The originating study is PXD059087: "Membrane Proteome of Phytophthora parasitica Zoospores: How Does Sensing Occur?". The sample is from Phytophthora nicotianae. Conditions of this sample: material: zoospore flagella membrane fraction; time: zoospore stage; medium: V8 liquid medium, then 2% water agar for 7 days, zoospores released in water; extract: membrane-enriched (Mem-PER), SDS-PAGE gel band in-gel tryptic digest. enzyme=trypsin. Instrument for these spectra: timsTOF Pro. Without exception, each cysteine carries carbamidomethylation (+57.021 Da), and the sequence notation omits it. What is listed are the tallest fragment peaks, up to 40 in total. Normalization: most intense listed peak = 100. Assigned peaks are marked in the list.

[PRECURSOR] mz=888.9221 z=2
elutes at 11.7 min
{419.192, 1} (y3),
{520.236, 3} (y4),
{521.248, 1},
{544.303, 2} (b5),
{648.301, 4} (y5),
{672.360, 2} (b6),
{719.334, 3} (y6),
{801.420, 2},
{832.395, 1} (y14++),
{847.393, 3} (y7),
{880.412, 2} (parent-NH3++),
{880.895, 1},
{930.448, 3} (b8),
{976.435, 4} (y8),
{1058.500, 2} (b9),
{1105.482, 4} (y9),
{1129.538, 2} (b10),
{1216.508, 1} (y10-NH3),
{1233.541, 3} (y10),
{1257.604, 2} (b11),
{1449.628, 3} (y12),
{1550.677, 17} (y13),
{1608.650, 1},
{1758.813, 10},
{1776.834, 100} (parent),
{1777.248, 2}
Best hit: LITSEQEEQAQTDER, probability 0.99
Modifications: none; Formula: C71H117N21O32; Precursor mass error: +6.9 ppm; Explained intensity: 91%; Bonds covered: 11 of 14; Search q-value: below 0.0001; Precursor neutral mass: 1775.830 Da; Residues the ladder does not order: S4-E5, D13-R15